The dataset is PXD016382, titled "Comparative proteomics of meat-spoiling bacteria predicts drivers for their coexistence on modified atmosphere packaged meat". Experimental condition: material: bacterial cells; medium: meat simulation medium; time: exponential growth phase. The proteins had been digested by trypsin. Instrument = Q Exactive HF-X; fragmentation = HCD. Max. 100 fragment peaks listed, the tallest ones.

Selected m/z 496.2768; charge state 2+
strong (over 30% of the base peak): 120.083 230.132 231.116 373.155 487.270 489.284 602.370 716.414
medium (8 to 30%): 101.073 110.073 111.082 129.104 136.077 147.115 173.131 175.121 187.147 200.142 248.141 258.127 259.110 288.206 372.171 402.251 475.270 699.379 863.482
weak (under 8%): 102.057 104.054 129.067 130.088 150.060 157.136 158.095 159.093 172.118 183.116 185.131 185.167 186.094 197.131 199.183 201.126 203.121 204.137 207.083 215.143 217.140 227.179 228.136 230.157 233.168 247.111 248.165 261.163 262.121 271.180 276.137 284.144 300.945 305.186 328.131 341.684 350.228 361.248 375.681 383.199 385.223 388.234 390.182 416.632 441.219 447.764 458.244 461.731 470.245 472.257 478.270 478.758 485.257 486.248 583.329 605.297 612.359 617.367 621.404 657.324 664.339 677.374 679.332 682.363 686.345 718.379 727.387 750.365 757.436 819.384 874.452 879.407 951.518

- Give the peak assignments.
  175.121 -> y1 +R, 288.206 -> y2 +L, 402.251 -> y3 +N, 489.284 -> y4 +S, 602.370 -> y5 +L, 716.414 -> y6 +N, 863.482 -> y7 +F, 276.137 -> b2 +QF, 390.182 -> b3 +N, 158.095 -> y1-NH3, 271.180 -> y2-NH3, 385.223 -> y3-NH3, 472.257 -> y4-NH3, 258.127 -> b2-H2O, 259.110 -> b2-NH3, 372.171 -> b3-H2O, 373.155 -> b3-NH3, 485.257 -> b4-H2O, 101.073 -> a1, 248.141 -> a2, 487.270 -> parent-H2O++, 173.131 -> internal LS-CO, 183.116 -> internal LS-H2O, 200.142 -> internal NL-CO, 201.126 -> internal LS, 228.136 -> internal NL, 262.121 -> internal FN, 120.083 -> imm(F)

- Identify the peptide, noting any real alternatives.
  QFNLSNLR (99%)